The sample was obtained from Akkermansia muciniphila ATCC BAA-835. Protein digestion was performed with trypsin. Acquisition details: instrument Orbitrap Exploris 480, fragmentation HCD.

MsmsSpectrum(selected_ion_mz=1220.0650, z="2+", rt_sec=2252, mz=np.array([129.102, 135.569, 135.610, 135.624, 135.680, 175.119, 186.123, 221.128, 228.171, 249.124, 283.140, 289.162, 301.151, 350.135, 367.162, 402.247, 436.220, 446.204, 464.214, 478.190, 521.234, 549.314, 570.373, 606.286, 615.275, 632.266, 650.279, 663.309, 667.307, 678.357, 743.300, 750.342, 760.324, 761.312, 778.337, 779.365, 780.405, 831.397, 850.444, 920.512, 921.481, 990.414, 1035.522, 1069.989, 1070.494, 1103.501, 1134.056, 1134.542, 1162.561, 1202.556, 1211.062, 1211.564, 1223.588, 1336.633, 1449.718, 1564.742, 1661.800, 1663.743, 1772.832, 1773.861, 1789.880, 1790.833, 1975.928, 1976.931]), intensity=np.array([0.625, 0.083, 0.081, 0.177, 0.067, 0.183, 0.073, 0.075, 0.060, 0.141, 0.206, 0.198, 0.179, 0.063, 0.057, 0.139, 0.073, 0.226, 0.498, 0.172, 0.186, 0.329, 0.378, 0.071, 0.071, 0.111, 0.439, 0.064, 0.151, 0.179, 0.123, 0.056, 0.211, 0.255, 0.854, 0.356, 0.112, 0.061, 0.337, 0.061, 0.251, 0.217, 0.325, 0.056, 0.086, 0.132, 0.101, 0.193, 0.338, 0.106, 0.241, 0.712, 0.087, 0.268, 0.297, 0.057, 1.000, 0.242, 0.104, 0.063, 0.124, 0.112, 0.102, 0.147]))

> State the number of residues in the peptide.
A total of 21 residues.

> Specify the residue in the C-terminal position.
That is arginine (R).

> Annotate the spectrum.
y1 +R = 175.119 | y2 +N = 289.162 | y3 +I = 402.247 | y4 +F = 549.314 | y5 +E = 678.357 | y7 +AT = 850.444 | y8 +A = 921.481 | y9 +N = 1035.522 | y11 +DW = 1336.633 | y12 +L = 1449.718 | y13 +D = 1564.742 | y14 +P = 1661.800 | y14^2+ = 831.397 | y17 +GEQ = 1975.928 | y18^2+ +Y = 1069.989 | y20^2+ +GK = 1162.561 | b3 +DGK = 301.151 | b4 +Y = 464.214 | b5 +G = 521.234 | b6 +E = 650.279 | b7 +Q = 778.337 | b9 +PD = 990.414 | b10 +L = 1103.501 | y15-NH3 = 1772.832 | b3-H2O = 283.140 | b4-H2O = 446.204 | b6-H2O = 632.266 | b7-H2O = 760.324 | b7-NH3 = 761.312 | a4 = 436.220 | a7 = 750.342 | precursor-H2O^2+ = 1211.062 | precursor-NH3^2+ = 1211.564 | int GK = 186.123 | int YGE = 350.135 | int YGEQ = 478.190 | y18^2+ iso1 = 1070.494 | y17 iso1 = 1976.931

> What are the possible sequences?
1. DGKYGEQPDLDWNAATEFINR: near certain, 99%

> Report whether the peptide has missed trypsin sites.
1 missed: after K3.

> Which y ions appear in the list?
y1, y2, y3, y4, y5, y7, y8, y9, y11, y12, y13, y14, y17, y18 and y20.

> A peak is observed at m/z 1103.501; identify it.
For m/z 1103.501, the assignment is b10: the first 10 residues (DGKYGEQPDL), charge 1+.

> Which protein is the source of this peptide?
Cycloartenol synthase-like protein (Amuc_0525, B2UNZ3), residues 197 to 217.